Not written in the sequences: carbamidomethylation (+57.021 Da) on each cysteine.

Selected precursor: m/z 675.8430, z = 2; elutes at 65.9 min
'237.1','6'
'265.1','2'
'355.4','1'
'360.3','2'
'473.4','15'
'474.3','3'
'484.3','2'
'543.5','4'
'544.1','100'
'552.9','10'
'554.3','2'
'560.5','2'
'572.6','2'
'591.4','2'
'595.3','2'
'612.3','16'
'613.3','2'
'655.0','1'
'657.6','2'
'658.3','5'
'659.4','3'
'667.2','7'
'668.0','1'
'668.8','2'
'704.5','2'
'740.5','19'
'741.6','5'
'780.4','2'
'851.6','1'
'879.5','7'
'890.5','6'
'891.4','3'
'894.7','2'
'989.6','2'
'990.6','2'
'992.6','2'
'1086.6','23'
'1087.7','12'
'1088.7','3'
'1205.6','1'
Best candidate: TYPVGEISEEVK, 0.80
Measured neutral mass: 1349.671 Da
Annotated peaks:
| m/z | ion |
|---|---|
| 544.1 | y10++ |
| 1086.6 | y10+ |
| 1087.7 | y10+ isotope |
| 237.1 | a2+ |
| 890.5 | y8+ |
| 891.4 | y8+ isotope |
| 591.4 | y5+ |
| 265.1 | b2+ |

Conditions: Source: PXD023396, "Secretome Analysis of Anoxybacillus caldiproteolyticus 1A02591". The sample was obtained from Thermaerobacillus caldiproteolyticus. Sample details: strain: 1A02591; material: culture supernatant (secretome); medium: casein medium (0.3% casein, 0.2% yeast extract, artificial seawater, pH 7.5); time: 12 h growth at 55°C; extract: TCA/acetone precipitated proteins, trypsin digest; genome: JAEILW000000000. The peptides result from digestion with trypsin. Tandem mass spectra were obtained on LTQ Orbitrap Elite by means of CID fragmentation. Fragment tolerance: 0.5 m/z.